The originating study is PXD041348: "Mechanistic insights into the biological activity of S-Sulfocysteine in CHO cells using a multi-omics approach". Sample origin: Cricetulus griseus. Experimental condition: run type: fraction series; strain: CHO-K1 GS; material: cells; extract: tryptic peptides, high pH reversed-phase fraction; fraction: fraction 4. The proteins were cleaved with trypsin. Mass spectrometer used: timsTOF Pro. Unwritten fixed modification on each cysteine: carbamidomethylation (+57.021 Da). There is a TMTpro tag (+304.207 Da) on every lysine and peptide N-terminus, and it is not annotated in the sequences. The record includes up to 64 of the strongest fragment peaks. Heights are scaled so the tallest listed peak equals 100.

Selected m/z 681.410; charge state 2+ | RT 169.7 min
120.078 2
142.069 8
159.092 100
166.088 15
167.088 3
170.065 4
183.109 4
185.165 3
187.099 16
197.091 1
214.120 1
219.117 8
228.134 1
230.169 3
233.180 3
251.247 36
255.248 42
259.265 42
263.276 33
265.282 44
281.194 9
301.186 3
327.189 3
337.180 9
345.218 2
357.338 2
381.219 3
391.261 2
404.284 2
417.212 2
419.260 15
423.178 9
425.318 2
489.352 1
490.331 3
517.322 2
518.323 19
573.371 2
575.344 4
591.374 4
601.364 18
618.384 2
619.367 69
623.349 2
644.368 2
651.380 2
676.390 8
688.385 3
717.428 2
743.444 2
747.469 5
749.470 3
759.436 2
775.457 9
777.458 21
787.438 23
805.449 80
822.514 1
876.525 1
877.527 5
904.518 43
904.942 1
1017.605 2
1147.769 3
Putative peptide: NVTWVIVNL
Confidence: 0.95
Other contenders: none found
Mods: only the fixed ones
Elemental formula: C58[13C]7H105N13[15N]2O16
Explained intensity: 52%
Bonds covered: 6 of 8
Termini: one end was not made by the enzyme
Residues the ladder does not order: V7-L9
Fragment assignments:
120.078 2 n/a
142.069 8 n/a
159.092 100 W immonium
166.088 15 n/a
167.088 3 n/a
170.065 4 n/a
183.109 4 n/a
185.165 3 n/a
187.099 16 n/a
197.091 1 n/a
214.120 1 internal VN
219.117 8 n/a
228.134 1 y2-H2O
230.169 3 n/a
233.180 3 n/a
251.247 36 n/a
255.248 42 n/a
259.265 42 n/a
263.276 33 n/a
265.282 44 n/a
281.194 9 n/a
301.186 3 n/a
327.189 3 n/a
337.180 9 n/a
345.218 2 y3
357.338 2 n/a
381.219 3 n/a
391.261 2 a1
404.284 2 n/a
417.212 2 n/a
419.260 15 b1
423.178 9 n/a
425.318 2 n/a
489.352 1 n/a
490.331 3 a2
517.322 2 n/a
518.323 19 b2
573.371 2 n/a
575.344 4 n/a
591.374 4 a3
601.364 18 b3-H2O
618.384 2 n/a
619.367 69 b3
623.349 2 n/a
644.368 2 n/a
651.380 2 n/a
676.390 8 n/a
688.385 3 n/a
717.428 2 n/a
743.444 2 y6
747.469 5 n/a
749.470 3 n/a
759.436 2 n/a
775.457 9 n/a
777.458 21 a4
787.438 23 b4-H2O
805.449 80 b4
822.514 1 n/a
876.525 1 a5
877.527 5 n/a
904.518 43 b5
904.942 1 n/a
1017.605 2 b6
1147.769 3 n/a